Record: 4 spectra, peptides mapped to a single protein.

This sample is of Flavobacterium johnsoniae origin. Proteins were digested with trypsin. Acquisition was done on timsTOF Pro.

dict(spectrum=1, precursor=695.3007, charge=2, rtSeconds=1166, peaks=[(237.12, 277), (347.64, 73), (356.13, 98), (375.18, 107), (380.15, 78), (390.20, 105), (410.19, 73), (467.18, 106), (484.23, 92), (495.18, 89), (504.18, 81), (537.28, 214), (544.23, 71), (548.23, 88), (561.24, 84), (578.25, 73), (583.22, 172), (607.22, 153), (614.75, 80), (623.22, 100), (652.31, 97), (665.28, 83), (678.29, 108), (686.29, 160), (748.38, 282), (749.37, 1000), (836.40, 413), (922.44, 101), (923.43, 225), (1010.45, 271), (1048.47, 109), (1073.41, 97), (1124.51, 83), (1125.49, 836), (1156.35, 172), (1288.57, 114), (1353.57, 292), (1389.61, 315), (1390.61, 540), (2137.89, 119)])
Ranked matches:
1. TYDSSSPN(deam)FTNR	secure
Fragment assignments: a(2) at 237.12 | y(6) 2+ at 375.18 | b(3) at 380.15 | y(3) at 390.20 | y(7)-NH3 2+ at 410.19 | b(4) at 467.18 | y(4) at 537.28 | y(5) at 652.31 | precursor-H2O 2+ at 686.29 | y(6) at 749.37 | y(7) at 836.40 | y(8) at 923.43 | y(9) at 1010.45 | y(10) at 1125.49 | y(11) at 1288.57 | precursor at 1389.61

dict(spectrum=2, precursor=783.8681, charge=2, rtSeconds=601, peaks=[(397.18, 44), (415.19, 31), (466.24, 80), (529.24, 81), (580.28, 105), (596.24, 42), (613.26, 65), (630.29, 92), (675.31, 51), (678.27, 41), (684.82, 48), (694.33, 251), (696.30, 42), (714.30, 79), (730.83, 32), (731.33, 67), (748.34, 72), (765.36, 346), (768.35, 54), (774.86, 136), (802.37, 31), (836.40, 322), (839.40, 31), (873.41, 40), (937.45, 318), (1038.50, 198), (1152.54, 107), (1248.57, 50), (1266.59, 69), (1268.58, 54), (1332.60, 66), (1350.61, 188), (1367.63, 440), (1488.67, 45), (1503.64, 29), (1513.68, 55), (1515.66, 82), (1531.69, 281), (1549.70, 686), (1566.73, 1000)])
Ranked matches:
1. AQTNNTTAANNQYR	secure
Fragment assignments: b(4)-H2O at 397.18 | b(4) at 415.19 | y(3) at 466.24 | b(5) at 529.24 | y(4) at 580.28 | b(6)-NH3 at 613.26 | b(6) at 630.29 | y(12)-H2O 2+ at 675.31 | y(5) at 694.33 | b(7)-NH3 at 714.30 | b(7) at 731.33 | y(13) 2+ at 748.34 | y(6) at 765.36 | precursor-H2O 2+ at 774.86 | b(8) at 802.37 | y(7) at 836.40 | b(9) at 873.41 | y(8) at 937.45 | y(9) at 1038.50 | y(10) at 1152.54 | y(11)-H2O at 1248.57 | y(11) at 1266.59 | y(12)-NH3 at 1350.61 | y(12) at 1367.63 | precursor at 1566.73

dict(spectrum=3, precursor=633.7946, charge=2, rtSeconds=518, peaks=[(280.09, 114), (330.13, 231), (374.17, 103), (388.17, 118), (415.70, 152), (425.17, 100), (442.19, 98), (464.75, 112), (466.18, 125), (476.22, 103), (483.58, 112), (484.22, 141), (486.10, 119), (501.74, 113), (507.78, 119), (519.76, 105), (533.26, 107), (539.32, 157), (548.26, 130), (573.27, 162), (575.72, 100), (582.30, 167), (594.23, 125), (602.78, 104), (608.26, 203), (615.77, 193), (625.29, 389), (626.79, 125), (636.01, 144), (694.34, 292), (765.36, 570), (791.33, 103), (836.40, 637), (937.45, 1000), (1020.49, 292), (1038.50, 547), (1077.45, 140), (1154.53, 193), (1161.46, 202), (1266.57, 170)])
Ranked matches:
1. NNTTAANNQYR	secure
Fragment assignments: b(5)-H2O at 484.22 | y(9) 2+ at 519.76 | b(6) at 573.27 | precursor-NH3 2+ at 625.29 | y(5) at 694.34 | y(6) at 765.36 | y(7) at 836.40 | y(8) at 937.45 | y(9)-H2O at 1020.49 | y(9) at 1038.50

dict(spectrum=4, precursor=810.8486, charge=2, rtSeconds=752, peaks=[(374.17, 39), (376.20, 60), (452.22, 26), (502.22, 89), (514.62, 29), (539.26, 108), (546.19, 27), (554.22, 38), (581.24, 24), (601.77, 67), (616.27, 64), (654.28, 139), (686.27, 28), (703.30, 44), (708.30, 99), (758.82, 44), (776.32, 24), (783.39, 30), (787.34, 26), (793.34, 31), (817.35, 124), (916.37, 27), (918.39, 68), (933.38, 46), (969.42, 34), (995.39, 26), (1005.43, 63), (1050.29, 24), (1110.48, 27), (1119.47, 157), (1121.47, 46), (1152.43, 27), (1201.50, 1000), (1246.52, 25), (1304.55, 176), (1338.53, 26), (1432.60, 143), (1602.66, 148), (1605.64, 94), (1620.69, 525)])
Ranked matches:
1. STQGQNSTYDYSNR	secure
Fragment assignments: b(4) at 374.17 | y(3) at 376.20 | b(5) at 502.22 | y(4) at 539.26 | b(6) at 616.27 | y(5) at 654.28 | b(7)-NH3 at 686.27 | b(7) at 703.30 | y(12)-NH3 2+ at 708.30 | y(13)-NH3 2+ at 758.82 | b(8)-NH3 at 787.34 | y(6) at 817.35 | y(7) at 918.39 | y(8) at 1005.43 | y(9) at 1119.47 | y(11) at 1304.55 | y(12) at 1432.60 | precursor at 1620.69

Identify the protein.
Vitellogenin II (SAMN05444388_102518, A0A1M5JG88).

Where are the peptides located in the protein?
AQTNNTTAANNQYR (50-63), NNTTAANNQYR (53-63), TYDSSSPNFTNR (255-266), STQGQNSTYDYSNR (270-283).

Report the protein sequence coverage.
40 out of 343 residues (12%).